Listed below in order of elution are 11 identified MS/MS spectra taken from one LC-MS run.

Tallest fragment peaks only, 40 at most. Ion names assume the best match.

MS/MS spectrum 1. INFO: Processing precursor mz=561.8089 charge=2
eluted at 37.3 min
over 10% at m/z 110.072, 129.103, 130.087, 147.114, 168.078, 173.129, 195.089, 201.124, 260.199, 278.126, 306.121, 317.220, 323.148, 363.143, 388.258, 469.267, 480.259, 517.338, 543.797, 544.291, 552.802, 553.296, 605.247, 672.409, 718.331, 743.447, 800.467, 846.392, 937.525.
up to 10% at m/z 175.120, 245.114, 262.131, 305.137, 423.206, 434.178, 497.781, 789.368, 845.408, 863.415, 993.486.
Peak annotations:
y1: 147.11
y2: 260.20
y3: 317.22
y4: 388.26
y7: 672.41
y8: 743.45
y9: 800.47
y10: 937.53
y10²⁺: 469.27
y11²⁺: 497.78
b3: 323.15
b10: 863.42
y1-H2O: 129.10
y1-NH3: 130.09
b2-H2O: 168.08
b3-H2O: 305.14
b3-NH3: 306.12
b4-NH3: 363.14
b5-NH3: 434.18
b7-NH3: 605.25
b8-NH3: 718.33
b9-NH3: 789.37
b10-H2O: 845.41
b10-NH3: 846.39
b10-H2O²⁺: 423.21
precursor-H2O²⁺: 552.80
precursor-NH3²⁺: 553.30
int(GH): 195.09
Imm-H: 110.07
Candidates, best first:
1. QGHGAGNLAGLK	99%
Monoisotopic mass: 1121.5942 Da | Mass error: +8.1 ppm | Share of listed intensity explained: 85% | Species: Homo sapiens | Observed mass: 1121.603 Da | Residues whose order the peaks leave open: G6-L8

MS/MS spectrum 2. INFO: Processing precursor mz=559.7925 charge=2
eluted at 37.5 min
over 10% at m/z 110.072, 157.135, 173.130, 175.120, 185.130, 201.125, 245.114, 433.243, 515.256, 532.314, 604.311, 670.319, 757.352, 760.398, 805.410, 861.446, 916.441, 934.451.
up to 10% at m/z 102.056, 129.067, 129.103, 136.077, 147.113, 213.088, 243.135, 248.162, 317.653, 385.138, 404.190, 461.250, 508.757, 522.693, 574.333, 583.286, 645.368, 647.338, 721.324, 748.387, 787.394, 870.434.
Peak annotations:
y1: 147.11
y2: 248.16
y4: 433.24
y5: 532.31
y6: 647.34
y7: 748.39
y8: 805.41
y9: 934.45
b2: 185.13
y1-H2O: 129.10
y8-H2O: 787.39
y9-H2O: 916.44
a2: 157.14
int(LE): 243.14
Imm-E: 102.06
Candidates, best first:
1. ALEGTDVGQTK	99%
Monoisotopic mass: 1117.5615 Da | Mass error: +8.0 ppm | Share of listed intensity explained: 48% | Species: Homo sapiens | Observed mass: 1117.570 Da | Residues whose order the peaks leave open: A1-L2, G8-Q9

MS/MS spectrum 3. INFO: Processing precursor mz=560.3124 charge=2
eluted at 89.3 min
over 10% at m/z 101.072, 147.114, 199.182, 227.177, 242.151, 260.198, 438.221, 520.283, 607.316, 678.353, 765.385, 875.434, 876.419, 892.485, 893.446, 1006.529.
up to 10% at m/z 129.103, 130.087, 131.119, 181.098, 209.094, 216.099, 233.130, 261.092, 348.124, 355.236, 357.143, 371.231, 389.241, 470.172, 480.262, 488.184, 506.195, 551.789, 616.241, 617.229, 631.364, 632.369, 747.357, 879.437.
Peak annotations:
y1: 147.11
y2: 260.20
y3: 389.24
y4: 520.28
y5: 607.32
y6: 678.35
y7: 765.39
y8: 893.45
y9: 1006.53
b2: 227.18
b3: 355.24
y1-H2O: 129.10
y1-NH3: 130.09
y3-H2O: 371.23
y8-H2O: 875.43
y8-NH3: 876.42
y8-H2O²⁺: 438.22
a2: 199.18
int(QS): 216.10
int(LQ): 242.15
int(ME): 261.09
int(SME): 348.12
Imm-Q: 101.07
Candidates, best first:
1. LLQSASMELK	99%
Monoisotopic mass: 1118.6005 Da | Mass error: +8.7 ppm | Share of listed intensity explained: 85% | Species: Homo sapiens | Observed mass: 1118.610 Da | Residues whose order the peaks leave open: none

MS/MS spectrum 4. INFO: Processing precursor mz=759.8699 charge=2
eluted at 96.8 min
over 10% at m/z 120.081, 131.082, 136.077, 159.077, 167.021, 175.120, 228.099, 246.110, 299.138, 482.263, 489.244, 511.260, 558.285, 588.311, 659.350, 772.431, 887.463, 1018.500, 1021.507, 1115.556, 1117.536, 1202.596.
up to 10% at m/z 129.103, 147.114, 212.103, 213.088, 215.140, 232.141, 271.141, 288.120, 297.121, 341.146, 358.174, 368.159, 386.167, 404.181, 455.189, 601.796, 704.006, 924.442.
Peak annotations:
y1: 175.12
y2: 232.14
y4: 489.24
y5: 588.31
y6: 659.35
y7: 772.43
y8: 887.46
y9: 1018.50
y10: 1115.56
y10²⁺: 558.29
y11: 1202.60
y11²⁺: 601.80
b2: 159.08
b3: 246.11
b5: 404.18
b3-H2O: 228.10
b4-H2O: 299.14
b5-H2O: 386.17
a2: 131.08
Candidates, best first:
1. SASASPMDIAVQEGR	99%
Monoisotopic mass: 1517.7144 Da | Mass error: +7.1 ppm | Share of listed intensity explained: 64% | Species: Homo sapiens | Observed mass: 1517.725 Da | Residues whose order the peaks leave open: S1-A2, Q12-E13

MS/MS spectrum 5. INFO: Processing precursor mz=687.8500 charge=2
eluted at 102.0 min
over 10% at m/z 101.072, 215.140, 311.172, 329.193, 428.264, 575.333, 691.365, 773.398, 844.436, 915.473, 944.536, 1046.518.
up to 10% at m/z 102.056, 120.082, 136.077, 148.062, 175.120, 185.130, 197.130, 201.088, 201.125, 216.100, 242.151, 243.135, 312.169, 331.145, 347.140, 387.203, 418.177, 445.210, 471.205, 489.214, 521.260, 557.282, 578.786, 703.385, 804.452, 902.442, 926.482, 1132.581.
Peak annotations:
y1: 175.12
y3: 329.19
y7: 773.40
y7²⁺: 387.20
y8: 844.44
y9: 915.47
b2: 201.13
y3-NH3: 312.17
y11-H2O²⁺: 578.79
b3-H2O: 311.17
int(SQ): 216.10
int(QMA): 331.15
int(SQM): 347.14
int(SQMA): 418.18
int(PAFE): 445.21
Imm-Q: 101.07
Imm-E: 102.06
Imm-F: 120.08
Candidates, best first:
1. LSQMAAPAFEPGR	99%
Monoisotopic mass: 1373.6762 Da | Mass error: +6.7 ppm | Share of listed intensity explained: 64% | Species: Homo sapiens | Observed mass: 1373.685 Da | Residues whose order the peaks leave open: L1-S2, Q3-M4, P7-E10, P11-G12

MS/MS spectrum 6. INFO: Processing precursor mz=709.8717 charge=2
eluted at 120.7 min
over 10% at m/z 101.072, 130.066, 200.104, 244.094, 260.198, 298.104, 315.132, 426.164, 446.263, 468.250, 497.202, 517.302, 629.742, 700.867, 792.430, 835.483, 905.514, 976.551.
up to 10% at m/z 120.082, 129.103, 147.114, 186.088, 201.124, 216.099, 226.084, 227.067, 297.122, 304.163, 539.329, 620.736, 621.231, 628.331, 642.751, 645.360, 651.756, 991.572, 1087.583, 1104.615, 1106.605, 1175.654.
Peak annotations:
y1: 147.11
y2: 260.20
y4: 446.26
y5: 517.30
y6: 645.36
y7: 792.43
y8: 905.51
y9: 976.55
y10: 1104.62
y11: 1175.65
b2: 244.09
b3: 315.13
y1-H2O: 129.10
y6-NH3: 628.33
y10-NH3: 1087.58
b2-H2O: 226.08
b2-NH3: 227.07
b3-H2O: 297.12
b3-NH3: 298.10
b4-NH3: 426.16
b5-NH3: 497.20
a1: 101.07
a2: 216.10
precursor-H2O²⁺: 700.87
int(AQ): 200.10
Imm-F: 120.08
Candidates, best first:
1. QDAQALFQAGELK	99%
Monoisotopic mass: 1417.7201 Da | Mass error: +6.1 ppm | Share of listed intensity explained: 62% | Species: Homo sapiens | Observed mass: 1417.729 Da | Residues whose order the peaks leave open: Q1-D2, G10-E11

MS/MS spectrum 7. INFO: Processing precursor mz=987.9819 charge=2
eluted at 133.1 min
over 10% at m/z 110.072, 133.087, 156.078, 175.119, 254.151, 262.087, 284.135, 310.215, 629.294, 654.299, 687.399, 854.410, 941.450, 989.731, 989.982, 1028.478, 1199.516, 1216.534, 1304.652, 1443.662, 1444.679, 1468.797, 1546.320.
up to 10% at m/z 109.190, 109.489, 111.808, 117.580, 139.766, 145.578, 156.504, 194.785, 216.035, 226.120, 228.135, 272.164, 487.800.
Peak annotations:
y1: 156.08
y3: 284.14
y6: 654.30
y8: 854.41
y9: 941.45
y10: 1028.48
y12: 1216.53
y14: 1443.66
b3: 272.16
y12-NH3: 1199.52
b3-H2O: 254.15
b6-NH3: 629.29
int(NL): 228.14
int(M[Oxidation]N): 262.09
Imm-H: 110.07
Candidates, best first:
1. LASLM[Oxidation]NLGMSSSLNQQGAH	99%
Monoisotopic mass: 1973.9299 Da | Mass error: +9.8 ppm | Share of listed intensity explained: 56% | Species: Homo sapiens | Observed mass: 1973.949 Da | Residues whose order the peaks leave open: L1-S3, L4-M5, N6-L7, G8-M9, S12-L13, N14-Q16, G17-A18

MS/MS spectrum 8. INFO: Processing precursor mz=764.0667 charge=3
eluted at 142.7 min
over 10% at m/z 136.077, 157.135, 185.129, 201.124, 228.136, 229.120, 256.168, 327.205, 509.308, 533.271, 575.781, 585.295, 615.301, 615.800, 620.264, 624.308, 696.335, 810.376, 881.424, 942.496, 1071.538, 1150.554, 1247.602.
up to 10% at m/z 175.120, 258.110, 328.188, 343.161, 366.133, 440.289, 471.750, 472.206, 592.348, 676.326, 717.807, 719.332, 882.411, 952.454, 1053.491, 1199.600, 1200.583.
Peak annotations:
y1: 175.12
y5: 533.27
y6: 696.34
y7: 810.38
y8: 881.42
y9: 952.45
y11: 1150.55
y11²⁺: 575.78
y12: 1247.60
y12²⁺: 624.31
b2: 185.13
b3: 256.17
b4: 327.21
b5: 440.29
y12-H2O²⁺: 615.30
y12-NH3²⁺: 615.80
b6-H2O: 509.31
a2: 157.14
int(LS): 201.12
int(SGTP): 343.16
Imm-Y: 136.08
Candidates, best first:
1. ALAALSLTGSGTPPTAANYPSSSR	99%
Monoisotopic mass: 2289.1601 Da | Mass error: +7.9 ppm | Share of listed intensity explained: 60% | Species: Homo sapiens | Observed mass: 2289.178 Da | Residues whose order the peaks leave open: A1-L2, S6-T12, P14-T15, P20-S23

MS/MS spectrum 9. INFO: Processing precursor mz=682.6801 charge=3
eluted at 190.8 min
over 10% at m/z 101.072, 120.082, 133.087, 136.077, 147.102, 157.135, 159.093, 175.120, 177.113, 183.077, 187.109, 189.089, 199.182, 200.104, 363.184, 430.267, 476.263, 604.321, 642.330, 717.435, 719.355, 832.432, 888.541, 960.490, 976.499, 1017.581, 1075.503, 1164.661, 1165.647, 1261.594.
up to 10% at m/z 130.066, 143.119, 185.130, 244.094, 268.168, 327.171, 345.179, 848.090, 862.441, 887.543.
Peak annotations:
y1: 175.12
y3: 363.18
y4: 476.26
y5: 604.32
y6: 719.36
y7: 832.43
y8: 960.49
y9: 1075.50
y10: 1261.59
b2: 189.09
b4: 345.18
b4-H2O: 327.17
int(AQ): 200.10
int(DQ): 244.09
Imm-Q: 101.07
Imm-W: 159.09
Candidates, best first:
1. STVGLAQQWDQLDQLGMR	99%
Monoisotopic mass: 2045.0000 Da | Mass error: +9.0 ppm | Share of listed intensity explained: 51% | Species: Homo sapiens | Observed mass: 2045.018 Da | Residues whose order the peaks leave open: S1-T2, V3-G4, L5-Q8, G16-M17

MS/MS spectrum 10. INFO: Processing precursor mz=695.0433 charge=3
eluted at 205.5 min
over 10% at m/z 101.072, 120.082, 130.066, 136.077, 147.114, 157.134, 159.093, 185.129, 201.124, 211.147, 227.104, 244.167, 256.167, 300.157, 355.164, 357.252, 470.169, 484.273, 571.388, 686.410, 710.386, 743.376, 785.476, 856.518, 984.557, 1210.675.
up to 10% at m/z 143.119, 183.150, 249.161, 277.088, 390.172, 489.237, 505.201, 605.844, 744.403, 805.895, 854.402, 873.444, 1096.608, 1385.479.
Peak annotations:
y1: 147.11
y2: 244.17
y3: 357.25
y5: 571.39
y6: 686.41
y7: 785.48
y8: 856.52
y11: 1210.68
y11²⁺: 605.84
b2: 185.13
b3: 256.17
b5: 484.27
b7: 744.40
b8: 873.44
a2: 157.13
int(LP-CO): 183.15
int(LP): 211.15
int(EP): 227.10
int(M[Oxidation]E): 277.09
int(ALD): 300.16
int(PEQ): 355.16
int(LM[Oxidation]E): 390.17
int(LDLM[Oxidation]): 489.24
int(DLM[Oxidation]E): 505.20
Imm-Q: 101.07
Candidates, best first:
1. ALALDLM[Oxidation]EPEQAVDLTLPK	99%
Monoisotopic mass: 2082.0919 Da | Mass error: +7.8 ppm | Share of listed intensity explained: 76% | Species: Homo sapiens | Observed mass: 2082.108 Da | Residues whose order the peaks leave open: A1-L2, L4-D5, L6-M7, P9-Q11, L15-T16

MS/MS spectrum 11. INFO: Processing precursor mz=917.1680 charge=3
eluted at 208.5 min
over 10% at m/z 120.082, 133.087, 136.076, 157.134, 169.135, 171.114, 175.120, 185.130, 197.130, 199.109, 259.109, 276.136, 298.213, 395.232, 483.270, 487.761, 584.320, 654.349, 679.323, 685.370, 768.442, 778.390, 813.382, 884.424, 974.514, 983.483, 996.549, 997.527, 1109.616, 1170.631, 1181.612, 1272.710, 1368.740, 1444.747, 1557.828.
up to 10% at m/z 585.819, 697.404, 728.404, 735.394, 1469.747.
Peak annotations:
y1: 175.12
y6: 679.32
y7: 778.39
y9: 974.51
y9²⁺: 487.76
y11: 1170.63
y11²⁺: 585.82
y13: 1368.74
y14²⁺: 735.39
b2: 185.13
b3: 298.21
b7: 728.40
b12: 1181.61
a2: 157.13
int(PV-CO): 169.14
int(GL): 171.11
int(PV): 197.13
int(PT): 199.11
int(PTPV): 395.23
Candidates, best first:
1. ALLPTMTPDGLAVTPTPVPVVGSQMTR	90%
Monoisotopic mass: 2748.4554 Da | Mass error: +9.7 ppm | Share of listed intensity explained: 59% | Species: Homo sapiens | Observed mass: 2748.482 Da | Residues whose order the peaks leave open: A1-L2, P4-T7, P8-A12, P15-T16, P17-V18, P19-V20, G22-T26

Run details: The sample was taken from Homo sapiens. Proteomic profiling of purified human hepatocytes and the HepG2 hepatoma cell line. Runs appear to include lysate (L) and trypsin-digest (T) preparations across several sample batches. Method used for fragmentation: HCD.